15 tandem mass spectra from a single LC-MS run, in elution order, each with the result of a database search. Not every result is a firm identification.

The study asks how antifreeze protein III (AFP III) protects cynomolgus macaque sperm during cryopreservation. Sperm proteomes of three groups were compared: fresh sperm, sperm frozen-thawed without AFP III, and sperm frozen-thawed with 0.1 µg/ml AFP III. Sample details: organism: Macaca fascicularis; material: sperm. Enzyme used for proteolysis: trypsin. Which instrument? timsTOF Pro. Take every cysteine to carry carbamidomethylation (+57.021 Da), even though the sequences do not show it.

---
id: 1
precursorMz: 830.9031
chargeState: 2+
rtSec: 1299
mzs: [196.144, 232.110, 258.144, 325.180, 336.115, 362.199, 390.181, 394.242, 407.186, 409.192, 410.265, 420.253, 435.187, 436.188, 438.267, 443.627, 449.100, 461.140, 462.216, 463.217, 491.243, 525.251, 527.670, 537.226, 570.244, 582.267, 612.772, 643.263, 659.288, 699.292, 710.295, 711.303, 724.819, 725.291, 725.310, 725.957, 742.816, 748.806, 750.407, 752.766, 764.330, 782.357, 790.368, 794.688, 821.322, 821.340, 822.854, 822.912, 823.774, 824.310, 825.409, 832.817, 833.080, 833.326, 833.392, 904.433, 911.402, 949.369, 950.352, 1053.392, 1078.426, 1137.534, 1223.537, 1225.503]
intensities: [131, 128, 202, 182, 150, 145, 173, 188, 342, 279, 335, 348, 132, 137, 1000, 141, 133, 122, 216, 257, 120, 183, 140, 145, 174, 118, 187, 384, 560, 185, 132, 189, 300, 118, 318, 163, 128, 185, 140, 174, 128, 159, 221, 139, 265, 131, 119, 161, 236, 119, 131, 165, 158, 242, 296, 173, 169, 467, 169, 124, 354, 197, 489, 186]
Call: QIT(-h2o)IPSQEQEYSQK (0.35); anything else (0.65)
Peak annotations: 258.144 -> y(2)-NH3; 325.180 -> b(3); 362.199 -> y(3); 420.253 -> b(4)-H2O; 438.267 -> b(4); 750.407 -> b(7); 782.357 -> y(6); 911.402 -> y(7); 1223.537 -> y(10)

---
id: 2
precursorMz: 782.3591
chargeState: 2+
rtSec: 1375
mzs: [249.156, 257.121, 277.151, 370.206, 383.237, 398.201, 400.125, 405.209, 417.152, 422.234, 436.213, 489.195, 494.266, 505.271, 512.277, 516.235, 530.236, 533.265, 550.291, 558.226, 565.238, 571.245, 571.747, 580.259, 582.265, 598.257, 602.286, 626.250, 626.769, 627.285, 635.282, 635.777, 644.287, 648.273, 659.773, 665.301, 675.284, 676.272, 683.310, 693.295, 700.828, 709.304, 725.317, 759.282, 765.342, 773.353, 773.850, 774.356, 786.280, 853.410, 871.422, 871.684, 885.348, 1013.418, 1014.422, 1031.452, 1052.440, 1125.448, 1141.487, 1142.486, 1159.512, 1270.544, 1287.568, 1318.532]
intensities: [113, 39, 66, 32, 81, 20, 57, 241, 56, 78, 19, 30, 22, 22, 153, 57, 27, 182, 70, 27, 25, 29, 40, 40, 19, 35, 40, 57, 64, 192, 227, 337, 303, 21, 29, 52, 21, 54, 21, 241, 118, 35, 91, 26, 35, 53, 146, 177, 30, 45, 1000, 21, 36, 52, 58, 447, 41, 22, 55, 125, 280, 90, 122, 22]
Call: YLQQCPFDEHVK (0.99)
Calculated monoisotopic mass: 1562.7188 Da | Matched intensity: 86% | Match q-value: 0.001 | Specificity: one end was not made by the enzyme
Peak annotations: 249.156 -> a(2); 257.121 -> internal-QQ; 277.151 -> b(2); 370.206 -> internal-LQQ; 383.237 -> y(3); 405.209 -> b(3); 417.152 -> internal-QQC; 436.213 -> y(7)²⁺; 489.195 -> internal-PFDE; 494.266 -> y(4)-H2O; 505.271 -> a(4); 512.277 -> y(4); 516.235 -> y(8)²⁺; 530.236 -> internal-LQQC; 533.265 -> b(4); 571.747 -> y(9)-NH3²⁺; 580.259 -> y(9)²⁺; 626.250 -> internal-PFDEH; 635.282 -> y(10)-H2O²⁺; 635.777 -> y(10)-NH3²⁺; 644.287 -> y(10)²⁺; 659.773 -> b(10)²⁺; 665.301 -> a(5); 675.284 -> b(5)-H2O; 676.272 -> b(5)-NH3; 693.295 -> b(5); 700.828 -> y(11)²⁺; 709.304 -> b(11)²⁺; 725.317 -> internal-PFDEHV; 773.353 -> prec-H2O²⁺; 773.850 -> prec-NH3²⁺; 774.356 -> prec-NH3²⁺ isotope; 853.410 -> y(7)-H2O; 871.422 -> y(7); 1014.422 -> y(8)-NH3; 1031.452 -> y(8); 1052.440 -> b(8); 1141.487 -> y(9)-H2O; 1142.486 -> y(9)-NH3; 1159.512 -> y(9); 1270.544 -> y(10)-NH3; 1287.568 -> y(10); 1318.532 -> b(10)

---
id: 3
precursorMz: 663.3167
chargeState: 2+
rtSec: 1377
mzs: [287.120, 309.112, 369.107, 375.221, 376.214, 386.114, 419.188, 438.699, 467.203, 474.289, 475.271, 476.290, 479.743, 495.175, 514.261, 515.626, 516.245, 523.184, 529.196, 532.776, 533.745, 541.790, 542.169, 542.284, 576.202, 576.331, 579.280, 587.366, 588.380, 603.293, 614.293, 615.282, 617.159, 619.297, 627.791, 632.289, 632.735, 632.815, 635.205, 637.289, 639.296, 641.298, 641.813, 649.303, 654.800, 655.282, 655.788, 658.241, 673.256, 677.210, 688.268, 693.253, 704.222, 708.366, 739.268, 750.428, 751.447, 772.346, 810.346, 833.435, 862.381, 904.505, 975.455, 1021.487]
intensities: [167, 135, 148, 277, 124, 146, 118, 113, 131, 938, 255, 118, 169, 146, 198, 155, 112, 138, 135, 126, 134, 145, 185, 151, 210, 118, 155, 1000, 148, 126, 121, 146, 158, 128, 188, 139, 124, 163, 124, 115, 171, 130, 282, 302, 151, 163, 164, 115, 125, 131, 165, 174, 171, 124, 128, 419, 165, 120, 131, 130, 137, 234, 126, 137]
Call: EDCK(carb)YIVVEK (0.40); anything else (0.60)
Peak annotations: 375.221 -> y(3); 467.203 -> b(7)-H2O²⁺; 474.289 -> y(4); 532.776 -> y(8)-NH3²⁺; 576.202 -> b(4); 587.366 -> y(5); 654.800 -> prec-NH3²⁺; 739.268 -> b(5); 750.428 -> y(6); 904.505 -> y(7)-NH3

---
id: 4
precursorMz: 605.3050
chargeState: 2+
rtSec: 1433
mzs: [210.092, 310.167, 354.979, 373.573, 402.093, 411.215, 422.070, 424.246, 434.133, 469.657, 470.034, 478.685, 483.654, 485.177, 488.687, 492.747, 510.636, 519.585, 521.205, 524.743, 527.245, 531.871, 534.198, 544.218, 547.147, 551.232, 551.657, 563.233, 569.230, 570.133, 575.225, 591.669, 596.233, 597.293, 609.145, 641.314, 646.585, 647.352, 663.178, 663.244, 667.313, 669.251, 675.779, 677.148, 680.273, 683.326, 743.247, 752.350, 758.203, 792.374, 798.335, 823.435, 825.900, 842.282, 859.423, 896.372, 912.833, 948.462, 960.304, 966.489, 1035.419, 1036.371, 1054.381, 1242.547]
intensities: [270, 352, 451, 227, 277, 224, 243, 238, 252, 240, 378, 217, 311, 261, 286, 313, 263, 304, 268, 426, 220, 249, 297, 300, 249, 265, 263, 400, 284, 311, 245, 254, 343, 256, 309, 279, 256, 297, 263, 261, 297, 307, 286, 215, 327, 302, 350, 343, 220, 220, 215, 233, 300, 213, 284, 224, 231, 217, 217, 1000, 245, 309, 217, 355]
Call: not identified

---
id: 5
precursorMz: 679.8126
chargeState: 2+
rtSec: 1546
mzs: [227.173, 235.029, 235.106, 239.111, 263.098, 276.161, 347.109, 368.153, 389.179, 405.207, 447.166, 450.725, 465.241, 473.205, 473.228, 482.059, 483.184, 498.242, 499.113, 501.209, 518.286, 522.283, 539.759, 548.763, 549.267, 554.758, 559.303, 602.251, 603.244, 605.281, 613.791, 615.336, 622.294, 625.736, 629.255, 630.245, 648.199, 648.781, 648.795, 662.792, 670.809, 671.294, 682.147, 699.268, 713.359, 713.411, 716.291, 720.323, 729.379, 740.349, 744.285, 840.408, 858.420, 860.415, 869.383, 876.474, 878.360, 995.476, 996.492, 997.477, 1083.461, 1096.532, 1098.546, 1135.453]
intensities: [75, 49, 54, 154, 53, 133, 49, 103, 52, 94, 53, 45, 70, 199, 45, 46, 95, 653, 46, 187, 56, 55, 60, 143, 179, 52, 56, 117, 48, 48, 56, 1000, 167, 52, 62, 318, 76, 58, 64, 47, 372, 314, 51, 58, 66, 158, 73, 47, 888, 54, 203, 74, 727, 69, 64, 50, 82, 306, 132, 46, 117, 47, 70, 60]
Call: DFTHENPLETR (0.99)
Calculated monoisotopic mass: 1357.6262 Da | Matched intensity: 75% | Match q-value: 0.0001 | Specificity: one end was not made by the enzyme
Peak annotations: 235.106 -> a(2); 239.111 -> internal-TH; 263.098 -> b(2); 276.161 -> y(2); 368.153 -> internal-THE; 405.207 -> y(3); 473.205 -> a(4); 498.242 -> y(8)²⁺; 501.209 -> b(4); 518.286 -> y(4); 539.759 -> y(9)-H2O²⁺; 548.763 -> y(9)²⁺; 549.267 -> y(9)²⁺ isotope; 602.251 -> a(5); 613.791 -> y(10)-NH3²⁺; 615.336 -> y(5); 622.294 -> y(10)²⁺; 630.245 -> b(5); 670.809 -> prec-H2O²⁺; 671.294 -> prec-NH3²⁺; 716.291 -> a(6); 729.379 -> y(6); 744.285 -> b(6); 840.408 -> y(7)-H2O; 858.420 -> y(7); 995.476 -> y(8); 1083.461 -> b(9); 1096.532 -> y(9)

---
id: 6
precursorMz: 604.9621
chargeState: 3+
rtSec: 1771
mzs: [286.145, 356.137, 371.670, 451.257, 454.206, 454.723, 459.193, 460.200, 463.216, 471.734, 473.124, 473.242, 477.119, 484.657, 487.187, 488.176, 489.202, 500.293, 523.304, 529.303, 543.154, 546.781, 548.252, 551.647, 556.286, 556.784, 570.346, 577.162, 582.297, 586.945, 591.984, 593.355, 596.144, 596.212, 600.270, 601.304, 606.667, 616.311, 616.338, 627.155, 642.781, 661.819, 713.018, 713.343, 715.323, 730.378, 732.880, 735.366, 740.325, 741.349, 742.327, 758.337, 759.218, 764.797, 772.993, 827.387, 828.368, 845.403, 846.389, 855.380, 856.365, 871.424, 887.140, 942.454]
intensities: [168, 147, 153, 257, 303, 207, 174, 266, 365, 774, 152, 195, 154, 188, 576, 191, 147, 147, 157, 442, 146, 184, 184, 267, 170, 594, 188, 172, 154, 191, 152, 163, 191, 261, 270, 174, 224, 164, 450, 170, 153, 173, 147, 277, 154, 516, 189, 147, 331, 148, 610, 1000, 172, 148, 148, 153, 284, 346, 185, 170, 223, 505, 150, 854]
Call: DSFHITGLPDNSEKPR (0.99)
Calculated monoisotopic mass: 1811.8802 Da | Matched intensity: 48% | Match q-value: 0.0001 | Specificity: one end was not made by the enzyme
Peak annotations: 459.193 -> a(4); 463.216 -> y(8)-NH3²⁺; 471.734 -> y(8)²⁺; 487.187 -> b(4); 529.303 -> y(4); 556.784 -> y(10)²⁺; 600.270 -> b(5); 616.338 -> y(5); 642.781 -> b(12)²⁺; 713.343 -> y(6)-NH3; 730.378 -> y(6); 740.325 -> b(7)-H2O; 758.337 -> b(7); 827.387 -> y(7)-H2O; 828.368 -> y(7)-NH3; 845.403 -> y(7); 871.424 -> b(8); 942.454 -> y(8)

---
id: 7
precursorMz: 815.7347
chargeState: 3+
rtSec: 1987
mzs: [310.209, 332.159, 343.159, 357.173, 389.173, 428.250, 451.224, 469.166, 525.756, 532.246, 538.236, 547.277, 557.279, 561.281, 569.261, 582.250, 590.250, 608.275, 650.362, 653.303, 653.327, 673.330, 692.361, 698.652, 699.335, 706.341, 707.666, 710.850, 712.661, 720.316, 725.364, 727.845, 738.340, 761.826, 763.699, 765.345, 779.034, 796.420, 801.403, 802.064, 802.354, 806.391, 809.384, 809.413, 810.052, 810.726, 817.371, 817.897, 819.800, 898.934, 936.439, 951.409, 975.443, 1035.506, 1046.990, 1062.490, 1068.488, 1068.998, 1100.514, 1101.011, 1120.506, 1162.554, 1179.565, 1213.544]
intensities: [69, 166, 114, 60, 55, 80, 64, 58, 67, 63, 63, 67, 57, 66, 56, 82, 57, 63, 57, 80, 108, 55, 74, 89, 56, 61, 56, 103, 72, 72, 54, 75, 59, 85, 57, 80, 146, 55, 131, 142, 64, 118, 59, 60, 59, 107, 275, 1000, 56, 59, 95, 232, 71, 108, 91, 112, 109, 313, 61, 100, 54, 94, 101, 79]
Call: unassigned

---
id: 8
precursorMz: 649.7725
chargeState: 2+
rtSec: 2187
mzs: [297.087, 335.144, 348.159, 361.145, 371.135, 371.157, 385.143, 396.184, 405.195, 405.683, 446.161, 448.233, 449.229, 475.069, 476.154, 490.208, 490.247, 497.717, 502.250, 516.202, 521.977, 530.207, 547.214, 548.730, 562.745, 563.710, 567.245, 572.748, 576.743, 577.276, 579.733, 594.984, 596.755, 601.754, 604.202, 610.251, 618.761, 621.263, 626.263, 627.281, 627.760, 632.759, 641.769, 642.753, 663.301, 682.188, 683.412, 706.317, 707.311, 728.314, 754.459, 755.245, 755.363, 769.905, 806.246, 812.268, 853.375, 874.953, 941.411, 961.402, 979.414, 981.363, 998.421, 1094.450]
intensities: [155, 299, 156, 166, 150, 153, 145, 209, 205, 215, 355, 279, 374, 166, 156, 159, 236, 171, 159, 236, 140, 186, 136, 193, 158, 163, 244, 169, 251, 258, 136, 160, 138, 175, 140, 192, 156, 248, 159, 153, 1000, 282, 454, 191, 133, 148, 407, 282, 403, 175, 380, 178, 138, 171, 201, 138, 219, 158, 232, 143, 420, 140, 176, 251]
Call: GFDGS(-h2o)FEELCR (0.85); anything else (0.15)
Calculated monoisotopic mass: 1297.5397 Da | Matched intensity: 21% | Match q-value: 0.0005
Peak annotations: 335.144 -> y(2); 446.161 -> b(5); 448.233 -> y(3); 490.208 -> y(8)²⁺; 577.276 -> y(4); 621.263 -> y(10)²⁺; 706.317 -> y(5); 853.375 -> y(6); 961.402 -> y(8)-H2O; 979.414 -> y(8); 1094.450 -> y(9)

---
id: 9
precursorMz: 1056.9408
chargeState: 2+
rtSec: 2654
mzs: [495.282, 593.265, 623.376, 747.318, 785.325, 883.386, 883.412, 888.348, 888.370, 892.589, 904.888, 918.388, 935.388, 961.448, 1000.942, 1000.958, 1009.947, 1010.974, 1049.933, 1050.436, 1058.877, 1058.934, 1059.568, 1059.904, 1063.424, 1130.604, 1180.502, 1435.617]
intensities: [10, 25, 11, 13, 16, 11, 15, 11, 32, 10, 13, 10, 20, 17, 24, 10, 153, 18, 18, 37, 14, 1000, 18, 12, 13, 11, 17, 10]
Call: DNFHYWASPEGSMHFMR as its M+1 isotope (0.60); anything else (0.40)
Peak annotations: 1435.617 -> y(12)

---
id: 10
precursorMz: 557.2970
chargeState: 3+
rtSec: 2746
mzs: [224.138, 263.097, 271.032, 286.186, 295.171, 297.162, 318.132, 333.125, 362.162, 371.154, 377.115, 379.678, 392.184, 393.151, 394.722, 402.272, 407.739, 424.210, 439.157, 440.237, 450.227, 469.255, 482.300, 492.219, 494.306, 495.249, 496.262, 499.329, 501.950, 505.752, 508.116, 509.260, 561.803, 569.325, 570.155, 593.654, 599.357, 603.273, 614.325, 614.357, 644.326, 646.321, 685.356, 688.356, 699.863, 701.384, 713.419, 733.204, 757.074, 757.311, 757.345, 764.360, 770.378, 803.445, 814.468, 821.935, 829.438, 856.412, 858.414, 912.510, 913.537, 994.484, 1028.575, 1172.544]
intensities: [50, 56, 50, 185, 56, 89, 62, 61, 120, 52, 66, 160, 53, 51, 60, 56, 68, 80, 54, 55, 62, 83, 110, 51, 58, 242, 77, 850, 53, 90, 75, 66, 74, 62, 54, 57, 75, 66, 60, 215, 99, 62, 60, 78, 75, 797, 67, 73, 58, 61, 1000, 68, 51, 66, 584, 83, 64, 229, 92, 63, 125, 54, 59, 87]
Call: QIAE(-h2o)AFDVLSDPVKR (0.40); QIAEAFD(-h2o)VLSDPVKR (0.25); anything else (0.35)
The fragments leave the site open.
Peak annotations (first sequence): 224.138 -> b(2)-H2O; 286.186 -> y(2)-NH3; 295.171 -> b(3)-H2O; 407.739 -> y(7)²⁺; 424.210 -> b(4); 482.300 -> y(4)-NH3; 495.249 -> b(5); 499.329 -> y(4); 614.357 -> y(5); 701.384 -> y(6); 757.345 -> b(7); 814.468 -> y(7); 856.412 -> b(8); 913.537 -> y(8); 1028.575 -> y(9)

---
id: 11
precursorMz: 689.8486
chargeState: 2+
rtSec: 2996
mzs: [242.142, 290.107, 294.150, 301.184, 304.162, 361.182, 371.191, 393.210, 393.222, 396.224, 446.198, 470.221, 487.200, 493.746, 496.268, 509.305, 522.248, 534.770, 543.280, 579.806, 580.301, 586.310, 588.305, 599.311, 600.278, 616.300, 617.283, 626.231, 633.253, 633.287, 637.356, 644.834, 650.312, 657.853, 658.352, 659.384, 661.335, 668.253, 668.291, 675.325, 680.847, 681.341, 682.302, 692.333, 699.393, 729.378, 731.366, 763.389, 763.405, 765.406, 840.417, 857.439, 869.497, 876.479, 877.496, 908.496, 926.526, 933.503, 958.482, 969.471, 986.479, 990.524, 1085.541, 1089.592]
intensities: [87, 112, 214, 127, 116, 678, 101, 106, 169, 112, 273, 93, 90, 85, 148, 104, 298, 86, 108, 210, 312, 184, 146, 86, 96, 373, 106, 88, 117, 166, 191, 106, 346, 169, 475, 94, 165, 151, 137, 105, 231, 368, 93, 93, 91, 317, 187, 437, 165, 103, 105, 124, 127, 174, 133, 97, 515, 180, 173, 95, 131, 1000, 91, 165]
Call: GYS(-h2o)VGGLLQEVM(ox)K (0.90)
Calculated monoisotopic mass: 1377.6962 Da | Matched intensity: 56% | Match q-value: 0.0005
Peak annotations: 290.107 -> b(3); 294.150 -> y(2); 371.191 -> internal-LQE; 393.222 -> y(3); 446.198 -> b(5); 522.248 -> y(4); 579.806 -> y(11)²⁺; 586.310 -> y(5)-CH4SO; 588.305 -> a(7); 616.300 -> b(7); 633.287 -> y(5)-NH3; 650.312 -> y(5); 657.853 -> prec-CH4SO²⁺; 661.335 -> y(12)²⁺; 680.847 -> prec-H2O²⁺; 681.341 -> prec-NH3²⁺; 699.393 -> y(6)-CH4SO; 729.378 -> b(8); 763.405 -> y(6); 840.417 -> b(9)-NH3; 857.439 -> b(9); 869.497 -> y(8)-CH4SO; 876.479 -> y(7); 926.526 -> y(9)-CH4SO; 933.503 -> y(8); 969.471 -> b(10)-NH3; 986.479 -> b(10); 990.524 -> y(9); 1085.541 -> b(11); 1089.592 -> y(10)

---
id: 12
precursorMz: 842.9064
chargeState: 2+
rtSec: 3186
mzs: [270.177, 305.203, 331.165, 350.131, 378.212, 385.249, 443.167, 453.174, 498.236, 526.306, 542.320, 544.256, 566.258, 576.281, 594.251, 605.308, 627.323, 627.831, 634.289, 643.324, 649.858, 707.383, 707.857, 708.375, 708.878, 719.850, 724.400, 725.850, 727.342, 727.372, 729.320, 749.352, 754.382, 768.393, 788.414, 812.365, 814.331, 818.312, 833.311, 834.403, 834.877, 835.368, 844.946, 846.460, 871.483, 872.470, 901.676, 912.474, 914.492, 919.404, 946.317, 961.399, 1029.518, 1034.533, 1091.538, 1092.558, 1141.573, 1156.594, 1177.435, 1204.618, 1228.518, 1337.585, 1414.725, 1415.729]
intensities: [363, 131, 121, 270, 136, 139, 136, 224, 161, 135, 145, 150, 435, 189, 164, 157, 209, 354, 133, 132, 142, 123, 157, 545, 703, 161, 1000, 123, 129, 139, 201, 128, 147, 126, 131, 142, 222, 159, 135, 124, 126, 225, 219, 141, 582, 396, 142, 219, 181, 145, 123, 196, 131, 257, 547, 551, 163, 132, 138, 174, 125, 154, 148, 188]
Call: FSN(deam)MLGYFPTTIHR (0.98)
Calculated monoisotopic mass: 1683.8079 Da | Matched intensity: 26% | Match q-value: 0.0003
Peak annotations: 350.131 -> b(3); 526.306 -> y(4); 566.258 -> a(5); 594.251 -> b(5); 707.383 -> y(6)-NH3; 724.400 -> y(6); 725.850 -> y(12)²⁺; 814.331 -> b(7); 961.399 -> b(8); 1034.533 -> y(8); 1091.538 -> y(9); 1204.618 -> y(10)

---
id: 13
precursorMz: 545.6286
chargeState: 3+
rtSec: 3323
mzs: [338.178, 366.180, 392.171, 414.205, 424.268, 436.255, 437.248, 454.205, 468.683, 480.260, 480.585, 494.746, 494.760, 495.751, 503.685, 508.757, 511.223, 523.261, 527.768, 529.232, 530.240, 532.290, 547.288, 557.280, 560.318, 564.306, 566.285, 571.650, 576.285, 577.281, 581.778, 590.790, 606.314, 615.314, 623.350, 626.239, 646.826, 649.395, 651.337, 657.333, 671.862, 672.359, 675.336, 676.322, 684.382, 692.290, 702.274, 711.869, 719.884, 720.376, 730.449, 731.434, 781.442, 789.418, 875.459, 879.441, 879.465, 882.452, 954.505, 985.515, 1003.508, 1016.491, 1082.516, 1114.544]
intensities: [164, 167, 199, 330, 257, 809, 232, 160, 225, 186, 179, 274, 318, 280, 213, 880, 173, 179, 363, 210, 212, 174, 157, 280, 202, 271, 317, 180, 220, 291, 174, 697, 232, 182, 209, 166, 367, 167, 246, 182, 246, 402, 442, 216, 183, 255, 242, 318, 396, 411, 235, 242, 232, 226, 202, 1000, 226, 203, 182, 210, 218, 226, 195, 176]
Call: PVPPLQQSLDHYLK (0.90)
Calculated monoisotopic mass: 1633.8828 Da | Matched intensity: 17% | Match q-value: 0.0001 | Specificity: one end was not made by the enzyme
Peak annotations: 338.178 -> y(5)²⁺; 480.260 -> y(12)³⁺; 557.280 -> y(9)-H2O²⁺; 560.318 -> y(4); 566.285 -> y(9)²⁺; 657.333 -> y(5)-H2O; 675.336 -> y(5); 719.884 -> y(12)²⁺; 875.459 -> y(7); 985.515 -> y(8)-H2O; 1003.508 -> y(8); 1114.544 -> y(9)-NH3

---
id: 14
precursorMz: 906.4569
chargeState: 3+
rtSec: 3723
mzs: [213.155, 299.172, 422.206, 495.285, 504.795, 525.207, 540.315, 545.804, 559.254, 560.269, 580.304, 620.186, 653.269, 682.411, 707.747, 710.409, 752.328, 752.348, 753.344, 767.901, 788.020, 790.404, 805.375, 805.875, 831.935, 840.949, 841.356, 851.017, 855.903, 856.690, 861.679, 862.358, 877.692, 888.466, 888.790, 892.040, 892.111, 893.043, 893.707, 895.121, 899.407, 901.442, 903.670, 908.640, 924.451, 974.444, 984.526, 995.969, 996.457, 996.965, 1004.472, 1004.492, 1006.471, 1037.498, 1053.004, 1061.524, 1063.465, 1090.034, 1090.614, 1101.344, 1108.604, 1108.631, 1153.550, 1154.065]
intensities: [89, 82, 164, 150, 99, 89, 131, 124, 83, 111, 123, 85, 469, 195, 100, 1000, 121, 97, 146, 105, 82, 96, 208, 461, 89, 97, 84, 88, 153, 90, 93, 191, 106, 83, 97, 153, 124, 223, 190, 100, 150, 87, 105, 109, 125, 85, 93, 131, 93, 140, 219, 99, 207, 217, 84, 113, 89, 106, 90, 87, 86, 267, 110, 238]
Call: QAVLGAGLPISTPCTTINK(carb)VCASGMK (0.40); anything else (0.60)
Peak annotations: 299.172 -> b(3); 422.206 -> y(4); 540.315 -> b(6); 580.304 -> b(7)-NH3; 653.269 -> y(6); 710.409 -> b(8); 752.348 -> y(7); 805.375 -> y(14)²⁺; 855.903 -> y(15)²⁺; 899.407 -> y(16)²⁺; 995.969 -> y(18)-NH3²⁺; 1004.492 -> y(18)²⁺; 1037.498 -> y(9); 1090.614 -> b(12)-H2O; 1108.631 -> b(12); 1153.550 -> y(22)²⁺

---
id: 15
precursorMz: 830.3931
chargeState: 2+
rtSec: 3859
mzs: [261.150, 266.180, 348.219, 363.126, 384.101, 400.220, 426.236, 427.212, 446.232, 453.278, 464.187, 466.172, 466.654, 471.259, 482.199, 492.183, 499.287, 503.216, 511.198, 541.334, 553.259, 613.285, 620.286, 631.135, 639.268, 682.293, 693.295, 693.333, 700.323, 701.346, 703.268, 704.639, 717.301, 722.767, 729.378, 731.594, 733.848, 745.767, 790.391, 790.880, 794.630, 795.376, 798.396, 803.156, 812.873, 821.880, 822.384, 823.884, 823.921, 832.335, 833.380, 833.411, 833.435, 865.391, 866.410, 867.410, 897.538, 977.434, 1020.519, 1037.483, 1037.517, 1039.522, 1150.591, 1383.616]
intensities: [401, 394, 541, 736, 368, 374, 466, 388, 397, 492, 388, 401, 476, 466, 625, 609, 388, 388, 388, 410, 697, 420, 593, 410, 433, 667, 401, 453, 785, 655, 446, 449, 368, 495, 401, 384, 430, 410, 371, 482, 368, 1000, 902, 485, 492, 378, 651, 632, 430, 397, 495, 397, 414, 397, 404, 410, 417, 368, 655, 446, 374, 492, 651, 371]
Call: M(ox)QSFLELLEYENK (0.80); anything else (0.20)
Peak annotations: 261.150 -> y(2); 363.126 -> b(3); 446.232 -> y(7)-NH3²⁺; 492.183 -> b(4)-H2O; 553.259 -> y(4); 682.293 -> y(5); 795.376 -> y(6); 798.396 -> prec-CH4SO²⁺; 821.880 -> prec-NH3²⁺; 822.384 -> prec-NH3²⁺ isotope; 865.391 -> b(7); 1037.517 -> y(8); 1150.591 -> y(9)